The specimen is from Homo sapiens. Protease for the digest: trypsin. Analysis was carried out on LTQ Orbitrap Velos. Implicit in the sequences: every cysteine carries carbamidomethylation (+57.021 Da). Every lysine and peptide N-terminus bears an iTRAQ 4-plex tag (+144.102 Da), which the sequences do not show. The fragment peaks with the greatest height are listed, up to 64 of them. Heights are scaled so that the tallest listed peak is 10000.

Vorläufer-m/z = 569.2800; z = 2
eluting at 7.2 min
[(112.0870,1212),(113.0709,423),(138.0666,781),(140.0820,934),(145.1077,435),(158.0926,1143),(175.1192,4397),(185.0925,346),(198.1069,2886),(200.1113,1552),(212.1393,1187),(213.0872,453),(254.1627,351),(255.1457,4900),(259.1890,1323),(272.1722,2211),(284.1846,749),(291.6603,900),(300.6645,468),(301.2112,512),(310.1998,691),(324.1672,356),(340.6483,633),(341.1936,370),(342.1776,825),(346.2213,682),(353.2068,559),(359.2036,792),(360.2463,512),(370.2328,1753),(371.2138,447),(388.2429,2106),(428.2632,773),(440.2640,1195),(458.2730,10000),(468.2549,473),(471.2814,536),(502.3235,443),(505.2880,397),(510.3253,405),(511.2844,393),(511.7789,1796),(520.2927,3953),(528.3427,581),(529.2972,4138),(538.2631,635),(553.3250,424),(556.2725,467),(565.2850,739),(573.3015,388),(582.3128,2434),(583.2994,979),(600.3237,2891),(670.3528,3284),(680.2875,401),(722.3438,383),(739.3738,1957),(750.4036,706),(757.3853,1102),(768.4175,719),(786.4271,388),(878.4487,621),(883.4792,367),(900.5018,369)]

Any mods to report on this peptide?
Yes, it is modified: phosphorylation on S2.

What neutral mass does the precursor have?
Take the m/z, subtract 1.00728, multiply what remains by 2, and you get 1136.545 Da.

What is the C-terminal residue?
Arginine, symbol R.

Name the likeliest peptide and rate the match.
1. RS[Phospho]PDVSPR (confidence 0.99)

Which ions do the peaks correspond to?
m/z 112.0870: immonium R-NH3
m/z 145.1077: cleaved tag
m/z 158.0926: y1-NH3
m/z 175.1192: y1
m/z 185.0925: internal-SP
m/z 213.0872: internal-PD
m/z 254.1627: y2-H2O
m/z 255.1457: y2-NH3
m/z 272.1722: y2
m/z 291.6603: b4-H3PO4++
m/z 301.2112: b1
m/z 340.6483: b4++
m/z 341.1936: y3-H2O
m/z 342.1776: y3-NH3
m/z 359.2036: y3
m/z 370.2328: b2-H3PO4
m/z 440.2640: y4-H2O
m/z 458.2730: y4
m/z 520.2927: precursor-H3PO4++
m/z 556.2725: y5-NH3
m/z 573.3015: y5
m/z 582.3128: b4-H3PO4
m/z 670.3528: y6
m/z 680.2875: b4
m/z 739.3738: y7-H3PO4
m/z 768.4175: b6-H3PO4

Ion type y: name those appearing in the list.
y1, y2, y3, y4, y5 and y6.

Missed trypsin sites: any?
1, namely after R1.